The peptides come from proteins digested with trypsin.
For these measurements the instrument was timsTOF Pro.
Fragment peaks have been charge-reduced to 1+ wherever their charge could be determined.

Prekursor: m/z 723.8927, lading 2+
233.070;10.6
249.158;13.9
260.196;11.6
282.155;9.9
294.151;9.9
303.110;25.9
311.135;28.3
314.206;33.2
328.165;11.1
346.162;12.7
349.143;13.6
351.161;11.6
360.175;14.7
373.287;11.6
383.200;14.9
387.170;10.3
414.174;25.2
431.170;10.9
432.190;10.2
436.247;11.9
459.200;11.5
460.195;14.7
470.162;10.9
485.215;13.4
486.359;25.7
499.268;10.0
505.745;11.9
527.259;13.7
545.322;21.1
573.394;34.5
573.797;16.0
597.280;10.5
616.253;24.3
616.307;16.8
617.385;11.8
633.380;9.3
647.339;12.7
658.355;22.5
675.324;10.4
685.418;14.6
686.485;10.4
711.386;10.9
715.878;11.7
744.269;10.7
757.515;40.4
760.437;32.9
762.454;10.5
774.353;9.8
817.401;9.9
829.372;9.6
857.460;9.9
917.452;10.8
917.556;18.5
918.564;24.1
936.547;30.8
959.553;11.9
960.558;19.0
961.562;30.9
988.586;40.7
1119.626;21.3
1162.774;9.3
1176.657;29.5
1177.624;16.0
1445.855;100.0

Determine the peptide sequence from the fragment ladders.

Precursor m/z = 723.8927, charge = 2+, neutral mass = 1445.771 Da.

y ions, from the C-terminus, starting at water plus a proton (19.018):
y2 260.196: +241.178 = maybe K + L/I; order not shown
y3 373.287: +113.091 = L/I
y4 486.359: +113.072 = L/I
y5 573.394: +87.035 = S
y6 686.485: +113.091 = L/I
y7 757.515: +71.030 = A
y8 917.556: +160.041 = C(+57.02)
y9 988.586: +71.030 = A
y10 1119.626: +131.040 = M
y11 1176.657: +57.031 = G
Intact peptide (MH+) less the final y ion: 270.12 = an unresolved gap

b series | from N-terminus | start H+ (1.007):
b(n) 328.165: +327.158 = an unresolved gap
b(n) 459.200: +131.035 = M

Partial sequence: (270.12 Da)GMAC[Carbamidomethyl]ALSLL(241.178 Da). L is written for L/I.

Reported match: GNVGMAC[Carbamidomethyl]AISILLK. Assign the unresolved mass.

270.12 Da is GNV, whose residues add up to 270.133.
241.178 Da is LK, whose residues add up to 241.179.
The whole peptide comes to 1445.773 Da, against 1445.771 measured.

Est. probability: 0.99
Matched peaks: 260.196 y2, 373.287 y3, 486.359 y4, 573.394 y5, 686.485 y6, 757.515 y7, 917.556 y8, 988.586 y9, 1119.626 y10, 1176.657 y11, 328.165 b4, 459.200 b5, 311.135 b4-NH3, 744.269 b8-NH3, 303.110 int AC[Carbamidomethyl]A, 314.206 int ISI, 432.190 int C[Carbamidomethyl]AIS